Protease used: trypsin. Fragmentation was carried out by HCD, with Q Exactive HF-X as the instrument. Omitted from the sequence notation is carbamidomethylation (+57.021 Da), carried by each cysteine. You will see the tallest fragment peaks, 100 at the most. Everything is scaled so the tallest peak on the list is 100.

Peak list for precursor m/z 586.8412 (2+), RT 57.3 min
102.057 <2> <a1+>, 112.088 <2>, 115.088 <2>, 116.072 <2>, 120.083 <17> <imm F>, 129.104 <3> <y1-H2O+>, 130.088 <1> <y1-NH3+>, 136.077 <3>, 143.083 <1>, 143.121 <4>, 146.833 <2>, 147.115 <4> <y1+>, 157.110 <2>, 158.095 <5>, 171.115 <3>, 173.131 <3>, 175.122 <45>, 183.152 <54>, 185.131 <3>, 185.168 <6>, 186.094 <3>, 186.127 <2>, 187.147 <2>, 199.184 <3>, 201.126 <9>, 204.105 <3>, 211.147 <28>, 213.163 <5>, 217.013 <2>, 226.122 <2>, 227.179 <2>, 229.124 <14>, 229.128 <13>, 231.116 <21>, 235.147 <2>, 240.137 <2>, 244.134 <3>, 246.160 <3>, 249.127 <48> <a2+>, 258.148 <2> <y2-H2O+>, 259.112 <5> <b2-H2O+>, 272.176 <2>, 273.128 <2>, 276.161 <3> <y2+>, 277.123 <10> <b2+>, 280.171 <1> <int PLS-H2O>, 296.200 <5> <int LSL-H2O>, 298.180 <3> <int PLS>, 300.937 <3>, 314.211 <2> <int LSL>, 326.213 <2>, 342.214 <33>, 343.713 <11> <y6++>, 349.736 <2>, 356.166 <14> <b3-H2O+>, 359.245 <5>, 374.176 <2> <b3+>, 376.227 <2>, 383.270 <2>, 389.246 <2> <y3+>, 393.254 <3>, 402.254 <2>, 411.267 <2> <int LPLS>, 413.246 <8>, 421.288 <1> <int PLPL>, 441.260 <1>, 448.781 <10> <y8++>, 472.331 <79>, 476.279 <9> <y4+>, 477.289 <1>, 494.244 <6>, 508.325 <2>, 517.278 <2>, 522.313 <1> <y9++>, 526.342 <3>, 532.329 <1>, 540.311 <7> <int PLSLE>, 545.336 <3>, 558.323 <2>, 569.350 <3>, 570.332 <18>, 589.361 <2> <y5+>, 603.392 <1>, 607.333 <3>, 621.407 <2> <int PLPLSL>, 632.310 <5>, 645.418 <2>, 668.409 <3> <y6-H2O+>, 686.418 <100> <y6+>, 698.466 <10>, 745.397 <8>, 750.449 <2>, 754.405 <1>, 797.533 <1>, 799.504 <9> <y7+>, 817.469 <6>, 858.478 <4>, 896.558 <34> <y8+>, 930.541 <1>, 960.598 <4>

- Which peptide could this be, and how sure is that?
  EFPLPLSLEK
P(correct): 99%

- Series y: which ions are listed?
  y1, y2, y3, y4, y5, y6, y7, y8 and y9.

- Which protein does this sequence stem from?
  Uncharacterized protein (CKN69_04145, A0A7Z8D048, Carnobacterium divergens), residues 228 to 237 (not unique: other genes encoding it, 1).

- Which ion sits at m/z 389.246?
  The ion y3+ accounts for m/z 389.246: the last 3 residues (LEK), charge 1+.

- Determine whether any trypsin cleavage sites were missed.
  No, none.